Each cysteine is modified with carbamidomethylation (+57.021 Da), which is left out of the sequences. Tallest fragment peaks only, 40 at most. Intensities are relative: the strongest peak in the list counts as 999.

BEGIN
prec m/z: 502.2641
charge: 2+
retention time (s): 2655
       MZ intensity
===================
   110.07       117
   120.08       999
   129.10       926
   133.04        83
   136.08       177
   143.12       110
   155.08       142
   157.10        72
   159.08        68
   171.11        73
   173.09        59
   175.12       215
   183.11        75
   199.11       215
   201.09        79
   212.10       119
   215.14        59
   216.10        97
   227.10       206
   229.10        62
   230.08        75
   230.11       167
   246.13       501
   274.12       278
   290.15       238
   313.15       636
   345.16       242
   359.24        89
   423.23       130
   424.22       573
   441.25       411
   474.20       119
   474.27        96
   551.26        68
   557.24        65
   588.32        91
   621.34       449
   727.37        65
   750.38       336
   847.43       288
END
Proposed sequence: GVPEFDIAR (99%)
Modifications: none | Calculated mass: 1002.5134 Da | Explained intensity: 50% | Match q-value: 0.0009 | Source protein: Transmembrane channel-like protein (tmc5, E7FDU7) | Position in protein: 447-455 | Organism: Danio rerio
Marked peaks: 175.12 y1; 359.24 y3; 474.27 y4; 621.34 y5; 750.38 y6; 847.43 y7; 424.22 y7 2+; 157.10 b2; 129.10 a2; 199.11 internal PE-CO; 227.10 internal PE; 120.08 imm. F

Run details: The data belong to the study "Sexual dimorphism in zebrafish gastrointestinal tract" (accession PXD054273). Species of origin: Danio rerio. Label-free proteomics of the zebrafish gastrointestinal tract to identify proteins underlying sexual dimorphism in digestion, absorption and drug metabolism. The sample: material: gastrointestinal tract. The proteins were cleaved with trypsin. Mass spectrometer: Q Exactive HF. Fragmentation method: HCD.